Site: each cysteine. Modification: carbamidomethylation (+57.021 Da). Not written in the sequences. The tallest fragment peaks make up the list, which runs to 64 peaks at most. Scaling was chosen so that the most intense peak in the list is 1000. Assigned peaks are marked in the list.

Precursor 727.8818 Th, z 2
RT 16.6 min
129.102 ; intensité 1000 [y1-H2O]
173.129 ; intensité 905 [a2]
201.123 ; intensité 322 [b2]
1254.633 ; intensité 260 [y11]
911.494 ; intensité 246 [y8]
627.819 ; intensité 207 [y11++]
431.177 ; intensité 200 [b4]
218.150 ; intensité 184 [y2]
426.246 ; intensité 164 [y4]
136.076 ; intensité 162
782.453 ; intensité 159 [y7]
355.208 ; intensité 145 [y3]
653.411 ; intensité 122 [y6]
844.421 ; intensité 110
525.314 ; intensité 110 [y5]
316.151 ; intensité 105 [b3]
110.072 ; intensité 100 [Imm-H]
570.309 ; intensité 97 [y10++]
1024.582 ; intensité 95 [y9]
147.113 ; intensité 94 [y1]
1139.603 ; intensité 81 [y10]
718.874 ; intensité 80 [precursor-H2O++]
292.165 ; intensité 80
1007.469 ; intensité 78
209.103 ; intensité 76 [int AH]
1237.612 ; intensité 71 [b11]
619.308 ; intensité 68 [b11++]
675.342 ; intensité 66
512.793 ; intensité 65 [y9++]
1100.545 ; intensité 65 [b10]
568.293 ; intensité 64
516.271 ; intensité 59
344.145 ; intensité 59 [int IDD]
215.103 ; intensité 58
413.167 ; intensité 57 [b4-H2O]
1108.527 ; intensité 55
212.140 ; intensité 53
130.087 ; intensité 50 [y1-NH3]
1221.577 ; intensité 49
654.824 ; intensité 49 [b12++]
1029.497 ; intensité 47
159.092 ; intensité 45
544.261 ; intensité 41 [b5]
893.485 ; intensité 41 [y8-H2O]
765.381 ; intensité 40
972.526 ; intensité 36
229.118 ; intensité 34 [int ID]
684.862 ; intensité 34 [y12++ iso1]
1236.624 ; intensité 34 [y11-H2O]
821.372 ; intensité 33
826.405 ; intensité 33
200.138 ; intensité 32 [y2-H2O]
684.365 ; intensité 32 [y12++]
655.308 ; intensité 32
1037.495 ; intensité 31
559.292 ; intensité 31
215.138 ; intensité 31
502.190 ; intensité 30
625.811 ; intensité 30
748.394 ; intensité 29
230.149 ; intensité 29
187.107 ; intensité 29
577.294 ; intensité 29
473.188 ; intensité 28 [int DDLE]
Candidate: SIDDLEEKVAHAK
Confidence: very likely, 90%
Intensity explained: 80%; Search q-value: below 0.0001; Residues the ladder does not order: none

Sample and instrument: Material from Homo sapiens was analysed. Recorded for this sample: material: cell-derived xenograft tumor; extract: HA-agarose immunoprecipitate, tryptic digest. Protease: trypsin. How were the spectra acquired? On Q Exactive HF, using HCD.